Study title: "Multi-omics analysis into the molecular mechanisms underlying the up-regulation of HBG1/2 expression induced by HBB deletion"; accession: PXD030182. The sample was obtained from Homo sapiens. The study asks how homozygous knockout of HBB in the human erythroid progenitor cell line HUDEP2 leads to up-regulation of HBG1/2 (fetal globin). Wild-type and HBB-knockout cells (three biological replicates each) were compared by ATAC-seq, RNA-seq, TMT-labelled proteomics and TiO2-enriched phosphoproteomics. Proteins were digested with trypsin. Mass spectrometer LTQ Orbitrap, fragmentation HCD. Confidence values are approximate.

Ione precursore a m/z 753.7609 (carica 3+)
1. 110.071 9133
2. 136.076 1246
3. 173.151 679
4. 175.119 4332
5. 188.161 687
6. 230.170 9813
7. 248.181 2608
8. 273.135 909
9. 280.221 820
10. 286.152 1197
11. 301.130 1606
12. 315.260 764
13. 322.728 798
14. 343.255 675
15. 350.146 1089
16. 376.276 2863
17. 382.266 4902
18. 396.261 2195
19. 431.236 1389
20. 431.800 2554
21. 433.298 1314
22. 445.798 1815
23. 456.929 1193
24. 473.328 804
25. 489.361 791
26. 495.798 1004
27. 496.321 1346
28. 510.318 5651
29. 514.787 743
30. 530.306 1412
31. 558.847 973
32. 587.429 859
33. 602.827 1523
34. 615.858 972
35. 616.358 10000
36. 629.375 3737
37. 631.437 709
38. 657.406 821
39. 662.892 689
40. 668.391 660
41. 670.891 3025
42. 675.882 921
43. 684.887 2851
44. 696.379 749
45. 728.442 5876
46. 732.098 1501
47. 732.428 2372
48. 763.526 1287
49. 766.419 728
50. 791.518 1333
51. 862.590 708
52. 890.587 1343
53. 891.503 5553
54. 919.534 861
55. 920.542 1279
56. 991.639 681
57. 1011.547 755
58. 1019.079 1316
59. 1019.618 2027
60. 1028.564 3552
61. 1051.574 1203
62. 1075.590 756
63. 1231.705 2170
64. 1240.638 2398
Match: [+229.1629]-K[+229.1629]GFVEPDHYVVVGAQR [secure]
PTMs: a TMT 6/10/11-plex tag on the N-terminus and a TMT 6/10/11-plex tag on K1
Molecular formula: C98[13C]8H165N25[15N]2O27
Matched intensity: 67%
Cleavages seen: 13 of 15
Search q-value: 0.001
Protein match: Transferrin receptor protein 1 (TFRC, P02786)
Ion assignments:
616.358	b7++
230.170	whole tag
110.071	imm(H)
728.442	y7
510.318	b5++
891.503	y8
175.119	y1
629.375	y6
1028.564	y9
684.887	b8++
1240.638	y11
396.261	b3++
1231.705	b7
445.798	b4++
301.130	int HY
530.306	y5
431.236	y4
890.587	b4
791.518	b3
763.526	a3
136.076	imm(Y)
286.152	y2-NH3
350.146	int PDH
558.847	b6++
675.882	b8-H2O++
273.135	int HY-CO
587.429	b1
322.728	b2++
1011.547	y9-NH3
514.787	y9++
766.419	b9++
862.590	a4